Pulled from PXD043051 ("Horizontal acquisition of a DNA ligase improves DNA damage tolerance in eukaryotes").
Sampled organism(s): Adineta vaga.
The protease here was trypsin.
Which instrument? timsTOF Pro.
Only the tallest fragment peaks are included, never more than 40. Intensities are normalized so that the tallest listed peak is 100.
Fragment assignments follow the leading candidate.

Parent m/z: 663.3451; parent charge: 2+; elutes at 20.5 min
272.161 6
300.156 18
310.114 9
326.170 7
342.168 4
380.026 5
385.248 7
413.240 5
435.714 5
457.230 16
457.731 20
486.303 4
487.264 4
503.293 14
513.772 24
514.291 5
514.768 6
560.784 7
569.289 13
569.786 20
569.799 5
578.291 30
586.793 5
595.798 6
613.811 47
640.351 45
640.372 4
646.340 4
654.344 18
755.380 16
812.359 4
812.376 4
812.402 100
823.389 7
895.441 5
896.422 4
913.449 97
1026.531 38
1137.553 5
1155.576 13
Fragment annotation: 503.293 = y4, 640.351 = y5 +H, 755.380 = y6 +D, 812.402 = y7 +G, 913.449 = y8 +T, 457.230 = y8++, 1026.531 = y9 +L, 513.772 = y9++, 1155.576 = y10 +E, 578.291 = y10++, 613.811 = y11++ +A, 300.156 = b3 +VAE, 413.240 = b4 +L, 514.291 = b5 +T, 823.389 = b8 +GDH, 895.441 = y8-H2O, 896.422 = y8-NH3, 1137.553 = y10-H2O, 569.289 = y10-H2O++, 272.161 = a3, 654.344 = p-H2O++, 310.114 = internal-GDH
Plausible peptides: {"VAELTGDHQLSR": 0.99}
Modifications: none; Calculated monoisotopic mass: 1324.6735 Da; Precursor error: +1.6 ppm; Share of listed intensity explained: 82%; Bonds covered: 8 of 11; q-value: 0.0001; Measured neutral mass: 1324.676 Da; Order not shown by the fragments: Q9-R12